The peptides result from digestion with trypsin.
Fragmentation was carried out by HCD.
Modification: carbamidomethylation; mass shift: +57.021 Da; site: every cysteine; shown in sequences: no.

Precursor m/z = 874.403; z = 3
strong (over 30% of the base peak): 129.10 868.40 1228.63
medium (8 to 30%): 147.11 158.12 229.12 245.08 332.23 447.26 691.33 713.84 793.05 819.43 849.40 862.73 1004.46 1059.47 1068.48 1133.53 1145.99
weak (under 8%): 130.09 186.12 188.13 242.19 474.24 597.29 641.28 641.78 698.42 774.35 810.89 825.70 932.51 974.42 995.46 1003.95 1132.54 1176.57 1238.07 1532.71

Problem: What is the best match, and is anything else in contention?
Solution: EDLKEEEEGKEEDEIKEDDGKK (firm, 99%)

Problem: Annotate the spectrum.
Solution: {"147.11": "y1", "332.23": "y3", "447.26": "y4", "691.33": "y6", "819.43": "y7", "932.51": "y8", "1176.57": "y10", "1003.95": "y17++", "1068.48": "y18++", "1132.54": "y19++", "793.05": "y20+++", "245.08": "b2", "1238.07": "b21++", "129.10": "y1-H2O", "130.09": "y1-NH3", "995.46": "y17-NH3++", "1059.47": "y18-H2O++", "597.29": "b5-H2O", "868.40": "p-H2O+++", "1004.46": "y17++ M+1"}